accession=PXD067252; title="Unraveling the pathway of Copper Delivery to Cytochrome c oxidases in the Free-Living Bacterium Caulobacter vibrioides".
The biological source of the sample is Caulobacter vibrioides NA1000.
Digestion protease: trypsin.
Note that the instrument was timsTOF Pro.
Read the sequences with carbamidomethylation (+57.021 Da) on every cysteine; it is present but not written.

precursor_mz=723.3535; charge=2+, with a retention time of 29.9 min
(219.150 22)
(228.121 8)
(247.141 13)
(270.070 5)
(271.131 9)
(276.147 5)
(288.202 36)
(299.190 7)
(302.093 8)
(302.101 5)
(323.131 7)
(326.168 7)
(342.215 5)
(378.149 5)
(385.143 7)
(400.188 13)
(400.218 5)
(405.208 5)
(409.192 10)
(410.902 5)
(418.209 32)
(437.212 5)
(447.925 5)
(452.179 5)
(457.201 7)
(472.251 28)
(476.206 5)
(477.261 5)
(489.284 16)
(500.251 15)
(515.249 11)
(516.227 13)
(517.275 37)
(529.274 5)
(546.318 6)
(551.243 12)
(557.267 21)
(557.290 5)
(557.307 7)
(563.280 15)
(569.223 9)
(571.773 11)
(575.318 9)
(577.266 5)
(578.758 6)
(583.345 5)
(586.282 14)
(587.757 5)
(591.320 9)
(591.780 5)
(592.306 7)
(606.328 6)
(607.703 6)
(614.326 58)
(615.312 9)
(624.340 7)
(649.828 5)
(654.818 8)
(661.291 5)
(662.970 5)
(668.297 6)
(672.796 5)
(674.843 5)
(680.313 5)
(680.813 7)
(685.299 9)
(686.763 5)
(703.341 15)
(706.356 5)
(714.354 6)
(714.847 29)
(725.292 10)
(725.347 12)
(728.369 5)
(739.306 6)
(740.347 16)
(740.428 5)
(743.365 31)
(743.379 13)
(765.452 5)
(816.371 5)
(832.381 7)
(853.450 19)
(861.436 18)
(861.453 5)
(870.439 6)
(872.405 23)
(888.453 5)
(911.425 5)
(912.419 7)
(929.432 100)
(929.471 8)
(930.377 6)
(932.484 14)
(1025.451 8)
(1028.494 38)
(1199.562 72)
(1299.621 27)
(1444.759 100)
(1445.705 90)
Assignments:
a2	219.15
b2	247.14
y2	288.20
b4	418.21
a5	489.28
b5-NH3	500.25
b5	517.28
b6-NH3	557.27
y5	557.31
y11++	571.77
y12-NH3++	591.78
y6	614.33
y13++	649.83
b7	703.34
parent-H2O++	714.35
parent-NH3++	714.85
y7-H2O	725.35
y7	743.37
b8	832.38
y8	872.41
y9-H2O	911.43
y9	929.43
b11-H2O	1025.45
y10	1028.49
y12	1199.56
parent	1445.71
Suggested sequence: FVGNVGEEGPGDLR (very strong)
Calculated mass: 1444.6947 Da
Cleavages seen: 10 of 13
Protein: Aminoacyl-histidine dipeptidase (CCNA_03127, A0A0H3CE08)
Protein positions: 176-189
Taxon: Caulobacter vibrioides
Observed mass: 1444.692 Da
Specificity: one end was not made by the enzyme